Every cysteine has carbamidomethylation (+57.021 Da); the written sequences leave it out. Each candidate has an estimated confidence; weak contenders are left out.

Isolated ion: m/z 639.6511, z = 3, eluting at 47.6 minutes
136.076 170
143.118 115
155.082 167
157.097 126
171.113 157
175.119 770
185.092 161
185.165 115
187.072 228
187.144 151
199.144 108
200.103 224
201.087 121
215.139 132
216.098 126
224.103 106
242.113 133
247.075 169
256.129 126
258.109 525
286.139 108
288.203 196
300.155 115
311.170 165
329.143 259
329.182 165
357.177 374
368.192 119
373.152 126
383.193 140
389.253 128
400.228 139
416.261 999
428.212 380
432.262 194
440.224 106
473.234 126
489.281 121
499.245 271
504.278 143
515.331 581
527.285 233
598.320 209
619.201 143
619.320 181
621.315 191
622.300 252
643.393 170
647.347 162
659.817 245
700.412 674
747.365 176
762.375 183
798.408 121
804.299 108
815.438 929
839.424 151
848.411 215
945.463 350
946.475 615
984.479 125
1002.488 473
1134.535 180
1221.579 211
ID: ADAVVMTGGLGPTQDDLTR, secure
Chemical formula: C79H133N23O30S
Calculated mass: 1915.9309 Da
Cleavages seen: 10 of 18
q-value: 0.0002
From protein: CinA-like protein (FRAAL5732, Q0RDV2)
Position in protein: 60-78
Protein's organism: Frankia alni
Measured neutral mass: 1915.931 Da
Marked peaks:
| m/z | ion |
|---|---|
| 175.119 | y1 |
| 389.253 | y3 |
| 504.278 | y4 |
| 747.365 | y6 |
| 848.411 | y7 |
| 945.463 | y8 |
| 473.234 | y8++ |
| 1002.488 | y9 |
| 187.072 | b2 |
| 258.109 | b3 |
| 357.177 | b4 |
| 984.479 | y9-H2O |
| 329.182 | a4 |
| 216.098 | internal TGG |
| 256.129 | internal GPT |
| 286.139 | internal DAV |
Likely co-fragmented peptide: AGAEVVAPSGMMDGQVGAIR (3+), giving b3 200.103, y2 288.203, b4 329.143, y4 416.261, b5 428.212, y5 515.331, b6 527.285, b7 598.320, y6 643.393, y7 700.412, y8 815.438, b10 839.424, y9 946.475, y11 1134.535, y12 1221.579

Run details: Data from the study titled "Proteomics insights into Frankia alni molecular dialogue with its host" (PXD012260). Sample origin: Frankia alni ACN14a. The sample: strain: ACN14a. Enzyme used for proteolysis: trypsin. Instrument used: Q Exactive.